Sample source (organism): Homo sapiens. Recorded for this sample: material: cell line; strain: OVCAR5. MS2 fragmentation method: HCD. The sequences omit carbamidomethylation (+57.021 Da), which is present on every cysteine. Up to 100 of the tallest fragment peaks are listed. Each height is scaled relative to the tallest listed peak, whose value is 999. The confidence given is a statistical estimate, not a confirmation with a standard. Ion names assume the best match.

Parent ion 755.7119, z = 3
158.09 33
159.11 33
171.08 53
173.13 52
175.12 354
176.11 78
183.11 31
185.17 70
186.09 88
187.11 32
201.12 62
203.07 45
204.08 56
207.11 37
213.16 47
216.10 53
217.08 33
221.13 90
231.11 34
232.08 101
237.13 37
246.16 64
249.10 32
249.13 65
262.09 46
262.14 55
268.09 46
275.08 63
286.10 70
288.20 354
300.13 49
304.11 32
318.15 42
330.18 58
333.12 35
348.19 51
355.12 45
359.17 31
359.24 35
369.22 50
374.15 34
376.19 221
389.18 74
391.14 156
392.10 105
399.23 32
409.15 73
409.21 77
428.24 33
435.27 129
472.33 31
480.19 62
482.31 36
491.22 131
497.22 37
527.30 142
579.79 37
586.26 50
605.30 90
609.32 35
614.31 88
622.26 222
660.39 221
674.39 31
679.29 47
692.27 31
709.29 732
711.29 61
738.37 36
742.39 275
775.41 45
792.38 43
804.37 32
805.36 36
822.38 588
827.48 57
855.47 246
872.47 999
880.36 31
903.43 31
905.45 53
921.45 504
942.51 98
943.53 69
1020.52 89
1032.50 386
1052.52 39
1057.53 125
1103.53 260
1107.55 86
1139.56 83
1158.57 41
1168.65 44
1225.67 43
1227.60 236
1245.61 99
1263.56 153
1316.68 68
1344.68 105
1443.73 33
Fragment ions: {"y1-NH3+": 158.09, "int(SV-CO)": 159.11, "int(IS-CO)": 173.13, "y1+": 175.12, "int(IS-H2O)": 183.11, "int(VL-CO)": 185.17, "int(SV)": 187.11, "int(IS)": 201.12, "int(SD)": 203.07, "int(VL)": 213.16, "int(QS)": 216.10, "int(DT)": 217.08, "int(SDT-H2O)": 286.10, "int(SDT)": 304.11, "y3-NH3+": 359.17, "y3+": 376.19, "int(SDTS)": 391.14, "b3+": 399.23, "b7++": 428.24, "y4+": 491.22, "b4+": 527.30, "b10++": 579.79, "b11-H2O++": 614.31, "y5+": 622.26, "y6-NH3+": 692.27, "y6+": 709.29, "b6+": 742.39, "y7-H2O+": 804.37, "y7-NH3+": 805.36, "y7+": 822.38, "a7+": 827.48, "b7+": 855.47, "y8-H2O+": 903.43, "y8+": 921.45, "y9+": 1020.52, "b9+": 1057.53, "y10+": 1107.55, "b10+": 1158.57, "b11-H2O+": 1227.60, "b11+": 1245.61, "a12+": 1316.68, "b12+": 1344.68}
ID: RELQSQISDTSVVLSMDNSR
Estimated probability: 99%
PTMs: none; Theoretical neutral mass: 2264.1067 Da; Protein: Keratin, type II cytoskeletal 8 (KRT8, P05787); Taxon: Homo sapiens; Precursor neutral mass: 2264.114 Da
Probably co-isolated: FTCACPDGMLLAR, charge 2, m/z 756.35; its peaks: y2+ 246.16, b2+ 249.13, y3+ 359.24, b3+ 409.15, y4+ 472.33, b4+ 480.19, y6+ 660.39, y7+ 775.41, y8+ 872.47, y9+ 1032.50, y10+ 1103.53, y11+ 1263.56